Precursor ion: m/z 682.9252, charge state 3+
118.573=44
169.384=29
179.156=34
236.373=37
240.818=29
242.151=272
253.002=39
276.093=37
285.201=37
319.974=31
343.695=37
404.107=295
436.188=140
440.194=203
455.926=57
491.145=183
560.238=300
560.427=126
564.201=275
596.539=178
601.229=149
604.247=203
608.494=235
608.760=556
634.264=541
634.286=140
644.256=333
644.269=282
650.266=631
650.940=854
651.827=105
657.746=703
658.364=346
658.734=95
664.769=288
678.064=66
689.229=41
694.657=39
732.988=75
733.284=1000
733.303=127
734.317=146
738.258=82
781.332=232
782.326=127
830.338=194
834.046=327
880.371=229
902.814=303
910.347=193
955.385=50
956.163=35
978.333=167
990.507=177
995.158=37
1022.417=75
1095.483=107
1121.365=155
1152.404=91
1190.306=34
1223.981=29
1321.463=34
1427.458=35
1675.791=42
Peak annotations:
mz,ion
634.264,y6
781.332,y7 +F
657.746,y12 2+
902.814,y16 2+
604.247,b5
733.284,b6 +E
830.338,b7 +P
1022.417,y10-H3PO4
560.238,y11-H3PO4 2+
608.760,y12-H3PO4 2+
910.347,b8-NH3
650.266,precursor-H3PO4 3+
491.145,internal DMDE
Peptide candidates:
1. KNDMDEPPS(ph)GDFGGDEEK (confidence 90%)
Modified residues: phosphorylation on S9; Theoretical neutral mass: 2045.7561 Da; Precursor error: -1.2 ppm; Bonds covered: 6 of 17; Source protein: Chromodomain-helicase-DNA-binding protein 4 (CHD4, Q14839); Precursor neutral mass: 2045.754 Da; Order taken from the database: K1-N2, D3-D5, P8-D11, G13-K18

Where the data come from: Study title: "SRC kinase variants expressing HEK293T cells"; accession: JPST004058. Derived from Homo sapiens. Sample details: strain: HEK293T; material: cell lysate; extract: TiO2 phosphopeptide enrichment. For digestion, trypsin was used.